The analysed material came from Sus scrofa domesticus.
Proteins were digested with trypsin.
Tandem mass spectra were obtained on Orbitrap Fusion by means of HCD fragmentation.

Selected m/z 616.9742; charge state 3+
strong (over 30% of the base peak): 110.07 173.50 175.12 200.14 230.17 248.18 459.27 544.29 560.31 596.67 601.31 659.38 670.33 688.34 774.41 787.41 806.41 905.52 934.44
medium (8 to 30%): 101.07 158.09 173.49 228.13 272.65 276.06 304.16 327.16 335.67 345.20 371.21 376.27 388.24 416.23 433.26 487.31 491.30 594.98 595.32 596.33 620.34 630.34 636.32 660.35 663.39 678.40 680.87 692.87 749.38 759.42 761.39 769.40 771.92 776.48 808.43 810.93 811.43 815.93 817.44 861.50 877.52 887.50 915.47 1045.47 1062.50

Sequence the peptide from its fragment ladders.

Precursor: m/z 616.9742; charge: 3+; neutral mass: 1847.901 Da.

Stepping through the y ions from the C-terminus, beginning from water plus a proton (19.018):
y1 175.12: +156.10 = R
y(n) 459.27: +284.15 = a gap consistent with Q + R
y(n) 560.31: +101.04 = T
y(n) 659.38: +99.07 = V
y(n) 774.41: +115.03 = D
y(n) 934.44: +160.03 = C(+57.02)
y(n) 1062.50: +128.06 = Q
Delta mass, final y ion to intact peptide (MH+): 786.41 = a gap, left open

b series from the N-terminal end, starting value H+ (1.007):
b1 345.20: +344.19 = D with the terminal +229.16
b2 416.23: +71.03 = A
b3 544.29: +128.06 = Q
b4 601.31: +57.02 = G
b5 688.34: +87.03 = S
b6 787.41: +99.07 = V
b7 915.47: +128.06 = Q

The steps fix (tmt)-DAQGSVQC(cam)DVT<284.15>R, where a mass stands for residues that they leave open.

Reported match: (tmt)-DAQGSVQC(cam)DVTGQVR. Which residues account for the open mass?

The gap of 284.15 is GQV, calculated 284.148.
Its calculated mass is 1847.900 Da, and the precursor gives 1847.901.

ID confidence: 99%
Annotation:
101.07	imm Q
158.09	y1-NH3
175.12	y1
200.14	int. VQ-CO
228.13	int. VQ
230.17	whole tag
276.06	int. C(cam)D
345.20	b1
388.24	a2
416.23	b2
459.27	y4
544.29	b3
560.31	y5
601.31	b4
659.38	y6
660.35	a5
670.33	b5-H2O
688.34	b5
759.42	a6
769.40	b6-H2O
774.41	y7
787.41	b6
915.47	b7
934.44	y8
1045.47	y9-NH3
1062.50	y9